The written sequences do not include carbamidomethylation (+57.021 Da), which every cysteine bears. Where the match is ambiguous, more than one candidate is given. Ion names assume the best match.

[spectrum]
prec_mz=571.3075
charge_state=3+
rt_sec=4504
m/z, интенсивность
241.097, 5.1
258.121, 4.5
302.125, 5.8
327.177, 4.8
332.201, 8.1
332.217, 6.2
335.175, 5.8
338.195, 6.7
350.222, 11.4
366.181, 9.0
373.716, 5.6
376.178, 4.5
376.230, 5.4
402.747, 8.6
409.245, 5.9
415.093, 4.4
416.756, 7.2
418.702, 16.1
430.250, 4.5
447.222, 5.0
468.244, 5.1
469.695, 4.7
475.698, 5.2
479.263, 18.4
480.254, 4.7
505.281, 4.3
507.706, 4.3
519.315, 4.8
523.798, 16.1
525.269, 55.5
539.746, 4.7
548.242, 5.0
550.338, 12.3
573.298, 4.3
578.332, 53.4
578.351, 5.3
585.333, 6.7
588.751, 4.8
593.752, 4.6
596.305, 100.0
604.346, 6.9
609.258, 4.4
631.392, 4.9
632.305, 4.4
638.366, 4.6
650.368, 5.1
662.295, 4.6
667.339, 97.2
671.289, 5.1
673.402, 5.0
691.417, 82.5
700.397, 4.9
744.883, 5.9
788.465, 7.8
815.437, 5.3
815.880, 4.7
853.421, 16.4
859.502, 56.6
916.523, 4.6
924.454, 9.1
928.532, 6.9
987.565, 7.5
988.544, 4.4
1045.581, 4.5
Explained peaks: 468.244 (y4), 525.269 (y5 +G), 596.305 (y6 +A), 667.339 (y7 +A), 853.421 (y8 +W), 924.454 (y9 +A), 479.263 (b4), 578.332 (b5 +V), 691.417 (b6 +L), 788.465 (b7 +P), 859.502 (b8 +A), 430.250 (b8++), 1045.581 (b9 +W), 418.702 (y8-NH3++), 673.402 (b6-H2O), 585.333 (b11-H2O++), 550.338 (a5), 258.121 (int AW)
ID: LDLHVLPAWAAGYTGK [very strong, 99%]
Elemental formula: C81H122N20O21; Calculated monoisotopic mass: 1710.9093 Da; Error: -5.1 ppm; Neutral mass: 1710.901 Da; Order not fixed by the main ion series: L1-H4, Y13-K16

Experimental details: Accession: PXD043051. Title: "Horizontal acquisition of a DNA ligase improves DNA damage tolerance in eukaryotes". The biological source of the sample is Adineta vaga. Recorded for this sample: material: whole animal soluble protein extract. Proteins were proteolysed with trypsin. Mass spectrometer: timsTOF Pro.